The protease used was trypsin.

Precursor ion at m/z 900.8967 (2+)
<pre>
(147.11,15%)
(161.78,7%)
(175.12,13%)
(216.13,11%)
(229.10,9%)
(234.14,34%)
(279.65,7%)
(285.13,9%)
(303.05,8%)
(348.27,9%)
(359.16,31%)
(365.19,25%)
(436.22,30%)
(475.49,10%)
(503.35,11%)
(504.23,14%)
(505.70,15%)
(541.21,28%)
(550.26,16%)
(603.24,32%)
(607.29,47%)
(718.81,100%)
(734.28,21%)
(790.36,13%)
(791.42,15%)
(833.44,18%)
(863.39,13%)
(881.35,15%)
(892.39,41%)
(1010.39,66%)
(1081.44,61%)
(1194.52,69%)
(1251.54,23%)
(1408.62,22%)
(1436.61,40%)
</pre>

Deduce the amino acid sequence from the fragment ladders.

Precursor at m/z 900.8967 and 2+, hence neutral mass 1799.779 Da.

y ladder (C-terminus first), start = water + proton (19.018):
y1 147.11: +128.09 = K
y2 234.14: +87.03 = S
y3 365.19: +131.05 = M
y4 436.22: +71.03 = A
y5 550.26: +114.04 = N
y6 607.29: +57.03 = G
y8 791.42: +184.13 = possibly A + L/I (order not shown)
From the last y ion to the intact peptide (MH+): 1009.37 = an unresolved gap

Here is the b series, read from the N-terminus and starting from a proton (1.007):
b 359.16: +358.15 = an unresolved gap
b 603.24: +244.08 = possibly D + E, or M(+15.99) + P (order not shown)
b 734.28: +131.04 = M
b 881.35: +147.07 = F
b 1010.39: +129.04 = E
b 1081.44: +71.05 = A
b 1194.52: +113.08 = L/I
b 1251.54: +57.02 = G
b 1436.61: +185.07 = possibly A + N, or G + Q (order not shown)
What remains between the final b ion and the whole peptide (MH+, less water)? 346.17 = an unresolved gap

So far the sequence reads [358.15 Da][244.08 Da]MFEALGNAMSK, with masses in place of the unread parts. Leu and Ile weigh the same, so both are written L.

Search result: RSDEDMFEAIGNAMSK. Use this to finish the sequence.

The gap of 358.15 is RSD, calculated 358.160.
The gap of 244.08 is ED, calculated 244.070.
The whole peptide comes to 1799.782 Da, against 1799.779 measured.

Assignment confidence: very strong, 99%
Fragment matches: {"y1 +K": 147.11, "y2 +S": 234.14, "y3 +M": 365.19, "y4 +A": 436.22, "y5 +N": 550.26, "y6 +G": 607.29, "y8 +AI": 791.42, "b3 +RSD": 359.16, "b5 +ED": 603.24, "b6 +M": 734.28, "b7 +F": 881.35, "b8 +E": 1010.39, "b8(2+)": 505.70, "b9 +A": 1081.44, "b9(2+)": 541.21, "b10 +I": 1194.52, "b11 +G": 1251.54, "b13 +NA": 1436.61, "b13(2+)": 718.81, "y2-H2O": 216.13, "a13": 1408.62, "precursor-NH3(2+)": 892.39}